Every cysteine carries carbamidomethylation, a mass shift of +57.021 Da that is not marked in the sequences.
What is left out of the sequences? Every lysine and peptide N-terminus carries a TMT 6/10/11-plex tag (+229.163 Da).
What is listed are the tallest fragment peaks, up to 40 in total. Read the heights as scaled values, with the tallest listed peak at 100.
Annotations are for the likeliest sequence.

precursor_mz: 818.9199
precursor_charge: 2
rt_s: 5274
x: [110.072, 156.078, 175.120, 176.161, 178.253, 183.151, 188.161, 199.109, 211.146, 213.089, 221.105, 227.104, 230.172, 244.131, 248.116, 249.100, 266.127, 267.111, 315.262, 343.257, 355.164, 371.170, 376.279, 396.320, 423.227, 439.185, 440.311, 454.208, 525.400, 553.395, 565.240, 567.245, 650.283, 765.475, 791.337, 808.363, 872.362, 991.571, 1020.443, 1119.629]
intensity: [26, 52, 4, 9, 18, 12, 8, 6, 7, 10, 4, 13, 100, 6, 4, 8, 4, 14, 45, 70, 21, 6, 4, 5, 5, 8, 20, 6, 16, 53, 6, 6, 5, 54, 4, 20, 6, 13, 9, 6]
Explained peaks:
- 156.078: y_1 +H
- 371.170: y_3 +SQ
- 872.362: y_7
- 343.257: b_1 +L
- 440.311: b_2 +P
- 553.395: b_3 +I
- 765.475: b_5 +PD
- 991.571: b_7 +PE
- 1119.629: b_8 +Q
- 266.127: y_2-H2O
- 267.111: y_2-NH3
- 454.208: y_4-CH4SO
- 808.363: y_7-CH4SO
- 1020.443: y_9-CH4SO
- 315.262: a_1
- 525.400: a_3
- 183.151: int PI-CO
- 199.109: int PE-CO
- 211.146: int PI
- 213.089: int PD
- 227.104: int PE
- 355.164: int PEQ
- 423.227: int PIPD
- 439.185: int PDPE
- 567.245: int PDPEQ
- 110.072: H immonium
- 230.172: whole tag
Possible sequences:
1. LPIPDPEQM(ox)SQH - 99%
PTMs: oxidation on M9
Bond coverage: 8 of 11
Protein: Reductive dehalogenase (Dhaf_0711, B8FVY9)
Specificity: one end was not made by the enzyme

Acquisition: Organism: Desulfitobacterium hafniense DCB-2. Sample details: strain: DCB-2; material: cells; extract: OFF-Gel peptide fraction; fraction: 01. The peptides result from digestion with trypsin. Measured on Orbitrap Fusion Lumos (HCD).